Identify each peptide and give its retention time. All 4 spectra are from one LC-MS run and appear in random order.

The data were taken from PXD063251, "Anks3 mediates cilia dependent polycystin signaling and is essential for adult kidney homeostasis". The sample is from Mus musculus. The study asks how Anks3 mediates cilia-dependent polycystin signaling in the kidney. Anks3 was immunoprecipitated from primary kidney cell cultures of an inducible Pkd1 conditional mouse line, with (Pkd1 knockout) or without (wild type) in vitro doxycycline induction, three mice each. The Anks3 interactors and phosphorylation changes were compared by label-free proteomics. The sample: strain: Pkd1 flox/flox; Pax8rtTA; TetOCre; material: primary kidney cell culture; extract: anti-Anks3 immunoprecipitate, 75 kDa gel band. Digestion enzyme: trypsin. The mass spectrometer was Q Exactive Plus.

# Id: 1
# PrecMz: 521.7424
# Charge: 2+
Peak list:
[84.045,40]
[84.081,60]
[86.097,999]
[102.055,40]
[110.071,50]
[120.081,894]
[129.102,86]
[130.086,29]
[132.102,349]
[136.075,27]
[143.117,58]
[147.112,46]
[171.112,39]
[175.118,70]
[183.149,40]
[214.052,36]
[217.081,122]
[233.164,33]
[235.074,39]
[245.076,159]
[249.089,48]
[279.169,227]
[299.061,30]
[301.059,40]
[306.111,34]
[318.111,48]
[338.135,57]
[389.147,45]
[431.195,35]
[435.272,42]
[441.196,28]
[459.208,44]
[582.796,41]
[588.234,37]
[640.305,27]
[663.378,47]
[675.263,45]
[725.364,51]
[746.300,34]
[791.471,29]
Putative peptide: DELTM[Oxidation]SAFL, probability 99%
Identified fragments:
ion	m/z
immonium L/I	86.097
immonium F	120.081
y1	132.102
y2	279.169
b2	245.076
a2	217.081
int. TM[Oxidation]	249.089
b6-H2O	675.263
b4	459.208
immonium E	102.055
immonium E-H2O	84.045
int. M[Oxidation]S	235.074
b5-H2O	588.234
b7-H2O	746.300
int. M[Oxidation]SA	306.111
b4-H2O	441.196
Elution time: 118.0 minutes

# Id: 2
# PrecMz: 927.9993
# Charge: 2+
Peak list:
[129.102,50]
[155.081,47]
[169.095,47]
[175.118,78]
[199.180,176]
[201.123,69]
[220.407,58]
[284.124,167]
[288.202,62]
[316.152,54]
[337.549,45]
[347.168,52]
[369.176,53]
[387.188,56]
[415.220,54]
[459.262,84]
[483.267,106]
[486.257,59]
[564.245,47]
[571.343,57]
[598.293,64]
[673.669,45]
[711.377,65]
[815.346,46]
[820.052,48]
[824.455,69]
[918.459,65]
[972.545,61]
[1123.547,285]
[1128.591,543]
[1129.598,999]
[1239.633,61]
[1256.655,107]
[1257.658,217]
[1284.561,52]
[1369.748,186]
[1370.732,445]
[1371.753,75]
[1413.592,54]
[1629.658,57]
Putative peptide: AN[Deamidated]SLVLQPISQSQAEIR, probability 95%
Identified fragments:
ion	m/z
y10	1128.591
y12	1369.748
y11	1256.655
y1	175.118
b8	824.455
y8	918.459
y2	288.202
y11-NH3	1239.633
b5	486.257
b4	387.188
int. N[Deamidated]SLV	415.220
b4-H2O	369.176
Elution time: 105.0 minutes

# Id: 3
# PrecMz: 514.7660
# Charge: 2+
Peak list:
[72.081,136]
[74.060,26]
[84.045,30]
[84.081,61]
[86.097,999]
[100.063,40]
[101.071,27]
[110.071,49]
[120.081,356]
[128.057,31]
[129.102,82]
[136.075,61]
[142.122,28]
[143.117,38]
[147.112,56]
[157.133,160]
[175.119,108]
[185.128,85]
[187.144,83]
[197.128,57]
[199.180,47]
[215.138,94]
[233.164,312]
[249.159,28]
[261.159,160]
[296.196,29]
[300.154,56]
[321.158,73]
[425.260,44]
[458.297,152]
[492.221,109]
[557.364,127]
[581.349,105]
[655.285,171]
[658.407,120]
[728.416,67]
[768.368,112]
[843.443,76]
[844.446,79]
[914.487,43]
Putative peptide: FLIYGNC[Propionamide]K, probability 90%
Identified fragments:
ion	m/z
immonium L/I	86.097
immonium F	120.081
a2	233.164
y5	655.285
b2	261.159
y6	768.368
y4	492.221
y1-H2O	129.102
y2	321.158
immonium K-NH3	84.081
immonium Y	136.075
y1	147.112
Elution time: 76.4 minutes

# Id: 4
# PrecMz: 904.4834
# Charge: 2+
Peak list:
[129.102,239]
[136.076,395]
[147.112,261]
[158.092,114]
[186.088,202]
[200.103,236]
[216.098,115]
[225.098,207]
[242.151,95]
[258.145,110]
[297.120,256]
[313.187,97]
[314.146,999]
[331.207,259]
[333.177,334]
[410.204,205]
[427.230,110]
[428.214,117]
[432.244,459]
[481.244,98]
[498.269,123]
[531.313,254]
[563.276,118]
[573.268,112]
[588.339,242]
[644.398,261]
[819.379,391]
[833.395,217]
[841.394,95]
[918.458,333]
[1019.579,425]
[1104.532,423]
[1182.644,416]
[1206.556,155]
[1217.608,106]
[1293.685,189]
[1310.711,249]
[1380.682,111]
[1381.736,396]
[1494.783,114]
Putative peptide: NAQLAQYN[Deamidated]FILVVGEK, probability 95%
Identified fragments:
ion	m/z
b3	314.146
y4	432.244
y9	1019.579
y10	1182.644
y12	1381.736
immonium Y	136.076
y3	333.177
y6	644.398
y1	147.112
b3-NH3	297.120
y5	531.313
y11	1310.711
y1-H2O	129.102
int. AQ	200.103
b4-NH3	410.204
b2	186.088
y11-NH3	1293.685
b5	498.269
a2	158.092
y2-H2O	258.145
b4	427.230
b5-NH3	481.244
int. AQL	313.187
int. QL	242.151
Elution time: 137.5 minutes